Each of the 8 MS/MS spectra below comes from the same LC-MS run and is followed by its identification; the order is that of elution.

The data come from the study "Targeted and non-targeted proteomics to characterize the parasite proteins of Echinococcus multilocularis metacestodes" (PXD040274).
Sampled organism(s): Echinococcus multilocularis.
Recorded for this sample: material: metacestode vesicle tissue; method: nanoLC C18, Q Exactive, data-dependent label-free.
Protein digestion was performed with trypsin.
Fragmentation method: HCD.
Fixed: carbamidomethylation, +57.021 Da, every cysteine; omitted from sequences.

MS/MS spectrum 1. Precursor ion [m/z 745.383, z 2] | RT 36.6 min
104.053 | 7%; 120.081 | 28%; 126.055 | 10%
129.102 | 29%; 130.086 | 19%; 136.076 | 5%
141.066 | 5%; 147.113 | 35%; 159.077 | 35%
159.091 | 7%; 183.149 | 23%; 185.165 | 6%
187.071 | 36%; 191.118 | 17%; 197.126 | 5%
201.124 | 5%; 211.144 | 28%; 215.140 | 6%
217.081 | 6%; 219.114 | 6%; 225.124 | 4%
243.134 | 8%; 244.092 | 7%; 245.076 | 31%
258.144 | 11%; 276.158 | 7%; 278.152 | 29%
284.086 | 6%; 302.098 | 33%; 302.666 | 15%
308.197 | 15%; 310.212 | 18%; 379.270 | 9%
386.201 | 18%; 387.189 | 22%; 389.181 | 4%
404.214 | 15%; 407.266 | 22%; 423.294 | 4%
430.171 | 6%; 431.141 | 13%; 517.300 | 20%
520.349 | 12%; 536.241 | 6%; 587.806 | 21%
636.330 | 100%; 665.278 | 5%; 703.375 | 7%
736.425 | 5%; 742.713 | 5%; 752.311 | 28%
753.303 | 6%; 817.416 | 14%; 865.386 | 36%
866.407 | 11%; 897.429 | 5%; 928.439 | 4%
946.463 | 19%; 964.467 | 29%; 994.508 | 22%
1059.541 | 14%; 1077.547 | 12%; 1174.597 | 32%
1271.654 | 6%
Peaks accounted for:
m/z 104.053: Imm-M
m/z 120.081: Imm-F
m/z 129.102: y1-H2O
m/z 130.086: y1-NH3
m/z 147.113: y1
m/z 183.149: int(PL-CO)
m/z 191.118: a2
m/z 201.124: int(IS)
m/z 211.144: int(PL)
m/z 217.081: int(SE)
m/z 219.114: b2
m/z 278.152: y2
m/z 308.197: int(PPL)
m/z 310.212: int(PLV)
m/z 389.181: y3-H2O
m/z 407.266: int(PPLV)
m/z 423.294: int(PLVI)
m/z 520.349: int(PPLVI)
m/z 536.241: y4
m/z 587.806: y10++
m/z 636.330: y11++
m/z 665.278: y5
m/z 752.311: y6
m/z 865.386: y7
m/z 946.463: y8-H2O
m/z 964.467: y8
m/z 1059.541: y9-H2O
m/z 1077.547: y9
m/z 1174.597: y10
m/z 1271.654: y11
Rank 1: FAPPLVISEEEMK (prob. 99%)
Calculated monoisotopic mass: 1488.7534 Da | Matched intensity: 59% | Backbone bonds with an ion: 10 of 12
Probably mixed in: DADELENWIQEK, 2+, precursor 745.34. Ions: b2 187.071, b3 302.098, y3 404.214, b4 431.141, y4 517.300, y5 703.375, y6 817.416

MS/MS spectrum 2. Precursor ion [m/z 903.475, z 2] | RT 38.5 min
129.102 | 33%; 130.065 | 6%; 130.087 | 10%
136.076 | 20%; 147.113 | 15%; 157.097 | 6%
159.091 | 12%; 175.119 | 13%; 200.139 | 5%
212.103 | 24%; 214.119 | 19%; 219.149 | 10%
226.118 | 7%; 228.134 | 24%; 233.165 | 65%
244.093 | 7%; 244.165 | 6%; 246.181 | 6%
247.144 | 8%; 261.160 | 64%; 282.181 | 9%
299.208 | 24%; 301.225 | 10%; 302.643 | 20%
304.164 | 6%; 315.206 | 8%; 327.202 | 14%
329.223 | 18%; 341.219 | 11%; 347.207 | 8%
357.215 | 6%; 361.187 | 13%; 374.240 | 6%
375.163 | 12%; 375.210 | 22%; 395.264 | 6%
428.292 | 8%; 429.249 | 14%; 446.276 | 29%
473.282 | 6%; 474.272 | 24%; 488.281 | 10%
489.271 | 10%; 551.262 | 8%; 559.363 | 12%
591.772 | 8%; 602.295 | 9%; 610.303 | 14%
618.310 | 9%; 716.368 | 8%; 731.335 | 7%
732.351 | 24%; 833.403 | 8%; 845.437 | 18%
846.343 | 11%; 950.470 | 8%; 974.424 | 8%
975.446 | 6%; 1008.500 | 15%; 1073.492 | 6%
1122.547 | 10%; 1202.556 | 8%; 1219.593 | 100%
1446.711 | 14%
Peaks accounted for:
m/z 129.102: y1-H2O
m/z 130.087: y1-NH3
m/z 136.076: Imm-Y
m/z 147.113: y1
m/z 157.097: int(VG)
m/z 200.139: int(LN-CO)
m/z 212.103: int(PN)
m/z 214.119: int(VGG)
m/z 219.149: int(FV-CO)
m/z 228.134: int(LN)
m/z 233.165: a2
m/z 244.093: int(NE)
m/z 246.181: y2
m/z 247.144: int(FV)
m/z 261.160: b2
m/z 304.164: int(FVG)
m/z 327.202: int(VGGL)
m/z 357.215: y3-NH3
m/z 361.187: int(FVGG)
m/z 374.240: y3
m/z 446.276: a5
m/z 474.272: b5
m/z 489.271: y4
m/z 602.295: int(PNYLN)
m/z 610.303: y10++
m/z 618.310: y5
m/z 731.335: int(PNYLNE)
m/z 732.351: y6
m/z 845.437: y7
m/z 1008.500: y8
m/z 1122.547: y9
m/z 1219.593: y10
m/z 1446.711: y13
Rank 1: IFVGGLPNYLNEDQVK (prob. 99%)
Calculated monoisotopic mass: 1804.9359 Da | Matched intensity: 67% | Backbone bonds with an ion: 13 of 15

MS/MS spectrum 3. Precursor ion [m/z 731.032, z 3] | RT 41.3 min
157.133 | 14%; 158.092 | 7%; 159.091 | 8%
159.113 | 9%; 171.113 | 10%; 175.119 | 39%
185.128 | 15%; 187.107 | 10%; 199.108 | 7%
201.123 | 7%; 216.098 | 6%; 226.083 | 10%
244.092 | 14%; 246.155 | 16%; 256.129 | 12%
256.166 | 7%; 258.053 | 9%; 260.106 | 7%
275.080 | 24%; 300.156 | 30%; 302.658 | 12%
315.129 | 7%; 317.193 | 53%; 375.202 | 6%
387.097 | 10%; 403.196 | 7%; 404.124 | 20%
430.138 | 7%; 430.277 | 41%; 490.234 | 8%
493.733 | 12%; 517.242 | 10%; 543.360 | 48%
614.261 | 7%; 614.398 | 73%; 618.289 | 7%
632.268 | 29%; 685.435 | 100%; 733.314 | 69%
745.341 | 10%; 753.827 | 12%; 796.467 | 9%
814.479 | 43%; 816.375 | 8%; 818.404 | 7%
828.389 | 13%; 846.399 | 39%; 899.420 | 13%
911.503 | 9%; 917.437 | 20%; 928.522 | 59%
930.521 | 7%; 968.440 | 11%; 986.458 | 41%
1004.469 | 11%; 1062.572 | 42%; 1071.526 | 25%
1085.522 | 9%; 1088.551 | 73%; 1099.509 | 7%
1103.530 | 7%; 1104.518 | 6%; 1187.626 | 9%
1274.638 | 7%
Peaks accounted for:
m/z 157.133: int(IA-CO)
m/z 158.092: y1-NH3
m/z 159.113: int(SV-CO)
m/z 171.113: a2
m/z 175.119: y1
m/z 185.128: int(IA)
m/z 187.107: int(SV)
m/z 199.108: b2
m/z 216.098: int(SGA)
m/z 226.083: int(NE-H2O)
m/z 244.092: int(NE)
m/z 246.155: y2
m/z 256.129: b3
m/z 256.166: int(AAL)
m/z 260.106: int(VC)
m/z 275.080: int(CN)
m/z 300.156: int(ADI)
m/z 315.129: int(NEA)
m/z 317.193: y3
m/z 375.202: a4
m/z 403.196: b4
m/z 404.124: int(CNE)
m/z 430.277: y4
m/z 490.234: b5
m/z 517.242: int(PGFSGA)
m/z 543.360: y5
m/z 614.398: y6
m/z 618.289: b7
m/z 685.435: y7
m/z 733.314: b8
m/z 796.467: y8-H2O
m/z 814.479: y8
m/z 818.404: a9
m/z 828.389: b9-H2O
m/z 846.399: b9
m/z 899.420: b10-H2O
m/z 917.437: b10
m/z 928.522: y9
m/z 986.458: b11-H2O
m/z 1004.469: b11
m/z 1071.526: y10-NH3
m/z 1085.522: b12-H2O
m/z 1088.551: y10
m/z 1103.530: b12
m/z 1187.626: y11
Rank 1: TPGFSGADIASVCNEAALIAAR (prob. 99%)
Calculated monoisotopic mass: 2190.0739 Da | Matched intensity: 83% | Backbone bonds with an ion: 19 of 21

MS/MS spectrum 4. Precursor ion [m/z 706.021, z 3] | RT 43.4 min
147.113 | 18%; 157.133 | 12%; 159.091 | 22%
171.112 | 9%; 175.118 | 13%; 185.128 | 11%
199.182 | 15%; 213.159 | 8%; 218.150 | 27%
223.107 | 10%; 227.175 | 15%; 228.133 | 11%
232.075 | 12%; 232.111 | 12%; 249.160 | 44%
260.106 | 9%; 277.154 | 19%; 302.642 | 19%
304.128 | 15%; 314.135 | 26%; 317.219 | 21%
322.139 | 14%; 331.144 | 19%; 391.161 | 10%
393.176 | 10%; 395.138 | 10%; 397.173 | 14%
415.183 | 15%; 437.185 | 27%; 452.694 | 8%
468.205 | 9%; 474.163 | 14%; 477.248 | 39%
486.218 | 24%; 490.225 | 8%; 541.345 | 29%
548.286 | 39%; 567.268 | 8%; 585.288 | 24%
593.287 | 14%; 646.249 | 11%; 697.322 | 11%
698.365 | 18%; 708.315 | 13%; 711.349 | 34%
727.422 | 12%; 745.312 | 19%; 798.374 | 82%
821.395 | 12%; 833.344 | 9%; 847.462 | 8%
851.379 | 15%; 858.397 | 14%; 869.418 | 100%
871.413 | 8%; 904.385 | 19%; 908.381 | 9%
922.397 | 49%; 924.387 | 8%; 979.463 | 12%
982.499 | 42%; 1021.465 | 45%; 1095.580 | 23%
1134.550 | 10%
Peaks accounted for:
m/z 147.113: y1
m/z 157.133: int(LA-CO)
m/z 171.112: int(AV)
m/z 185.128: int(LA)
m/z 199.182: int(LL-CO)
m/z 213.159: int(VL)
m/z 218.150: y2
m/z 227.175: int(LL)
m/z 232.075: int(AC)
m/z 232.111: int(CV-CO)
m/z 249.160: a2
m/z 260.106: int(CV)
m/z 277.154: b2
m/z 304.128: int(ASY-H2O)
m/z 314.135: int(PTD)
m/z 317.219: y3
m/z 322.139: int(ASY)
m/z 331.144: int(ACV)
m/z 393.176: int(ASYA)
m/z 395.138: int(YAC)
m/z 415.183: int(PTDT)
m/z 437.185: b3
m/z 474.163: int(CPTD)
m/z 477.248: y4
m/z 486.218: int(PTDTA)
m/z 548.286: y5
m/z 585.288: int(PTDTAV)
m/z 711.349: y6
m/z 798.374: y7
m/z 833.344: b7-H2O
m/z 869.418: y8
m/z 904.385: b8-H2O
m/z 922.397: b8
m/z 982.499: y9
m/z 1021.465: b9
m/z 1095.580: y10
m/z 1134.550: b10
Rank 1: IYCPTDTAVLLASYACVAK (prob. 99%)
Calculated monoisotopic mass: 2115.0380 Da | Matched intensity: 73% | Backbone bonds with an ion: 13 of 18

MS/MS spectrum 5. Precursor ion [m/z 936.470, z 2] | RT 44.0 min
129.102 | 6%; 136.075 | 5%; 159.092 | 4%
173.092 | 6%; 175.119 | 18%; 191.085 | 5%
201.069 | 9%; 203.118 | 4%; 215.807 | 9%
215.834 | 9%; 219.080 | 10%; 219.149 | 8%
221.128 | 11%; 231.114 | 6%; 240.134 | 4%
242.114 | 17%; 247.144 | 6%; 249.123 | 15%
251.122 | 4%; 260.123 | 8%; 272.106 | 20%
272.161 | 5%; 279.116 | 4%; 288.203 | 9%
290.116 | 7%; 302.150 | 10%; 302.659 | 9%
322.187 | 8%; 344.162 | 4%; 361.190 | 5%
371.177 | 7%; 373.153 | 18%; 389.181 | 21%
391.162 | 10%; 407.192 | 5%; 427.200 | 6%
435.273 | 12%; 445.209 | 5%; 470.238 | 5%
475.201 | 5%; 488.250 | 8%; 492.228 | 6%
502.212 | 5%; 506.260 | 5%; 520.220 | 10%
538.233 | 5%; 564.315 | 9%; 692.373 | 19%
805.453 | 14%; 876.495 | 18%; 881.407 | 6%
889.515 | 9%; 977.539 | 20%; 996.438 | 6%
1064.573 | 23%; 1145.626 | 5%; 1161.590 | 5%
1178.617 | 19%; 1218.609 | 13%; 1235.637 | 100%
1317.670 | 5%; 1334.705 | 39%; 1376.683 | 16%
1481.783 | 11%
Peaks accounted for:
m/z 173.092: int(AT)
m/z 175.119: y1
m/z 191.085: a2
m/z 201.069: b2-H2O
m/z 219.080: b2
m/z 219.149: int(FV-CO)
m/z 221.128: int(TF-CO)
m/z 231.114: int(TF-H2O)
m/z 242.114: int(SAT-H2O)
m/z 247.144: int(FV)
m/z 249.123: int(TF)
m/z 260.123: int(SAT)
m/z 272.106: b3-H2O
m/z 290.116: b3
m/z 322.187: y2
m/z 373.153: b4-H2O
m/z 391.162: b4
m/z 407.192: int(SATF)
m/z 435.273: y3
m/z 520.220: b5-H2O
m/z 538.233: b5
m/z 564.315: y4
m/z 692.373: y5
m/z 805.453: y6
m/z 876.495: y7
m/z 977.539: y8
m/z 996.438: b10
m/z 1064.573: y9
m/z 1161.590: y10-NH3
m/z 1178.617: y10
m/z 1218.609: y11-NH3
m/z 1235.637: y11
m/z 1317.670: y12-NH3
m/z 1334.705: y12
m/z 1481.783: y13
Rank 1: MSATFVGNSTAIQELFR (prob. 99%)
Calculated monoisotopic mass: 1870.9247 Da | Matched intensity: 72% | Backbone bonds with an ion: 15 of 16

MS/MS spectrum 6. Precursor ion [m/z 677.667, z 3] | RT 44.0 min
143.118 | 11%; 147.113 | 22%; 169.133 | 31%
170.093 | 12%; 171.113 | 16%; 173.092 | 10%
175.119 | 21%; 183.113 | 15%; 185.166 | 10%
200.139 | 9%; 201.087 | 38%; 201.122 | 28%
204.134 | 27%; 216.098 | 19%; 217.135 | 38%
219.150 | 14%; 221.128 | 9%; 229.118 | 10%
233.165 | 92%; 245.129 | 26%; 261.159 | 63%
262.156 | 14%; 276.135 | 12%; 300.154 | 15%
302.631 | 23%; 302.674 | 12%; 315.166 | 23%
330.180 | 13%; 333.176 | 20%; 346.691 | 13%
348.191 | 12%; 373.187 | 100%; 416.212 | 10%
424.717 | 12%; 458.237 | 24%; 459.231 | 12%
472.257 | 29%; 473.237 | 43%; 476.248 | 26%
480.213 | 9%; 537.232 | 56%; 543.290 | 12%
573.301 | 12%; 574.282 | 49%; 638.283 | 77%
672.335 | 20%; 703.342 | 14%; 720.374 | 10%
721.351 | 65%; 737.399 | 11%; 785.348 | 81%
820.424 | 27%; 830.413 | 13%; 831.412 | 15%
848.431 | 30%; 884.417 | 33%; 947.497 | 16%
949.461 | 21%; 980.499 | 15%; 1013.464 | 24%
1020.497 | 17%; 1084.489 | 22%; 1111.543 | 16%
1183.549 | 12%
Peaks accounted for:
m/z 143.118: int(VA-CO)
m/z 147.113: y1
m/z 171.113: int(VA)
m/z 173.092: int(AE-CO)
m/z 183.113: int(LS-H2O)
m/z 201.087: int(AE)
m/z 201.122: int(LS)
m/z 204.134: y2
m/z 216.098: int(SQ)
m/z 217.135: int(PF-CO)
m/z 229.118: int(EV)
m/z 233.165: a2
m/z 245.129: int(PF)
m/z 261.159: b2
m/z 276.135: int(FQ)
m/z 300.154: int(VAE)
m/z 315.166: y3-H2O
m/z 330.180: b3-H2O
m/z 333.176: y3
m/z 348.191: b3
m/z 373.187: int(QPF)
m/z 416.212: y4-CH4SO
m/z 458.237: b4-H2O
m/z 472.257: int(PFQV)
m/z 473.237: y5-CH4SO
m/z 476.248: b4
m/z 480.213: y4
m/z 537.232: y5
m/z 543.290: int(PFQVA)
m/z 573.301: b5
m/z 574.282: y6-CH4SO
m/z 638.283: y6
m/z 672.335: int(PFQVAE)
m/z 703.342: b6-NH3
m/z 720.374: b6
m/z 721.351: y7-CH4SO
m/z 785.348: y7
m/z 820.424: y8-CH4SO
m/z 830.413: b7-H2O
m/z 848.431: b7
m/z 884.417: y8
m/z 947.497: b8
m/z 949.461: y9-CH4SO
m/z 1013.464: y9
m/z 1020.497: y10-CH4SO
m/z 1084.489: y10
Rank 1: FLSQPFQVAEVFTGM[Oxidation]EGK (prob. 99%)
Calculated monoisotopic mass: 2029.9819 Da | Matched intensity: 84% | Backbone bonds with an ion: 16 of 17

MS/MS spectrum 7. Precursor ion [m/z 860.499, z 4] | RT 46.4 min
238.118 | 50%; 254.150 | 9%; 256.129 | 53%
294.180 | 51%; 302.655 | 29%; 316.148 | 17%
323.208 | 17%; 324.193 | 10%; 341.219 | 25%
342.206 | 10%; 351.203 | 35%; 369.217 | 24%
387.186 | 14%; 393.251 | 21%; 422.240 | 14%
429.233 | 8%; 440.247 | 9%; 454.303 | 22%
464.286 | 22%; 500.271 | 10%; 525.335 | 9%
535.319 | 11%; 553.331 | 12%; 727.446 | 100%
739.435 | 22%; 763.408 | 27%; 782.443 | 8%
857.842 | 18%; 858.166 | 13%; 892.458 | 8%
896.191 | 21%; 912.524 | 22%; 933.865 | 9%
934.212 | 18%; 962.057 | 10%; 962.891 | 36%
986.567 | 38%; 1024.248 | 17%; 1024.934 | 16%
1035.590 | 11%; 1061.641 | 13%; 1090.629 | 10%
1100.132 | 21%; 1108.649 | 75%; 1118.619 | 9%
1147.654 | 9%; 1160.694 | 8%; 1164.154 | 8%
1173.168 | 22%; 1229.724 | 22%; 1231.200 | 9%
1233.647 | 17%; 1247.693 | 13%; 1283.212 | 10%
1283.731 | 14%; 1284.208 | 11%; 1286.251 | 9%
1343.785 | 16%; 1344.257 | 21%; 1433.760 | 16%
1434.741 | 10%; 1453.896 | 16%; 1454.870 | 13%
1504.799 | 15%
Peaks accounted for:
m/z 238.118: b3-H2O
m/z 256.129: b3
m/z 294.180: y2
m/z 316.148: int(SID)
m/z 341.219: a4
m/z 351.203: b4-H2O
m/z 369.217: b4
m/z 387.186: int(ASID)
m/z 393.251: y3
m/z 429.233: int(SIDL)
m/z 440.247: int(PVDK)
m/z 464.286: b5-H2O
m/z 535.319: b6-H2O
m/z 553.331: b6
m/z 727.446: y12++
m/z 739.435: y19+++
m/z 782.443: y20+++
m/z 857.842: y22+++
m/z 896.191: y23+++
m/z 933.865: y24+++
m/z 962.891: y25+++
m/z 986.567: y26+++
m/z 1024.248: y27+++
m/z 1100.132: y19-NH3++
m/z 1108.649: y19++
m/z 1164.154: y20-H2O++
m/z 1173.168: y20++
m/z 1229.724: y21++
m/z 1286.251: y22++
m/z 1343.785: y23++
m/z 1453.896: y12
Rank 1: GPTLLASIDLIEPPTRPVDKPLRLPLQDVFK (prob. 90%)
Calculated monoisotopic mass: 3437.9650 Da | Matched intensity: 64% | Backbone bonds with an ion: 13 of 30

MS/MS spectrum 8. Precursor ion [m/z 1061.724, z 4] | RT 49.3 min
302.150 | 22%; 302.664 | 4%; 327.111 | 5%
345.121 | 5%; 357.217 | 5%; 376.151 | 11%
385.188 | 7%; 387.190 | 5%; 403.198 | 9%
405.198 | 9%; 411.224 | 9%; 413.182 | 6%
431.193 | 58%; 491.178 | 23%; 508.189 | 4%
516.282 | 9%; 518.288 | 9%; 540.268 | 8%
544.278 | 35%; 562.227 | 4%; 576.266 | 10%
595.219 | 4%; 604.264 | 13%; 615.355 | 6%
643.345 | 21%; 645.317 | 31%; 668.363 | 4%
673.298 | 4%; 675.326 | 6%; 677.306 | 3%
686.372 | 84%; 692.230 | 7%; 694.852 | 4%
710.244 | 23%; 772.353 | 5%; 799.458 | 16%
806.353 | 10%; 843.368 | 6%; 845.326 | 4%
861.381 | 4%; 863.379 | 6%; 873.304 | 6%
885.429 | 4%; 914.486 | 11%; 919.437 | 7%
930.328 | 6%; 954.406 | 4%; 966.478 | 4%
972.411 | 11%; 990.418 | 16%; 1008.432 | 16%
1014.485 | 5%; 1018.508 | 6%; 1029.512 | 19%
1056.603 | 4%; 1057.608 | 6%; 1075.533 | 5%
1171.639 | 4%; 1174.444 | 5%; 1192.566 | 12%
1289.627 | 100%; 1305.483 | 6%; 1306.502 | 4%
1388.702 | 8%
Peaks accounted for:
m/z 302.150: int(GPF)
m/z 327.111: int(PSC-H2O)
m/z 345.121: int(PSC)
m/z 357.217: b4
m/z 376.151: int(PYD)
m/z 387.190: y3-H2O
m/z 405.198: y3
m/z 411.224: int(PALE)
m/z 431.193: int(PGFE)
m/z 491.178: int(PYDD)
m/z 508.189: int(PSCY)
m/z 518.288: y4
m/z 540.268: int(PALEE)
m/z 544.278: int(PGFEI)
m/z 595.219: int(PSCYS)
m/z 604.264: int(PYDDI)
m/z 643.345: int(PGFEIV)
m/z 645.317: y11++
m/z 668.363: y6-H2O
m/z 673.298: b7-H2O
m/z 686.372: y6
m/z 694.852: y12++
m/z 710.244: int(PSCYSD)
m/z 799.458: y7
m/z 861.381: b9-H2O
m/z 914.486: y8
m/z 966.478: y17++
m/z 990.418: b10-H2O
m/z 1008.432: b10
m/z 1029.512: y9
m/z 1192.566: y10
m/z 1289.627: y11
m/z 1388.702: y12
Rank 1: TLAACSSSTEPSCYSDYGPFMPGFEIVPYDDIPALEEK (prob. 90%)
Calculated monoisotopic mass: 4242.8636 Da | Matched intensity: 77% | Backbone bonds with an ion: 12 of 37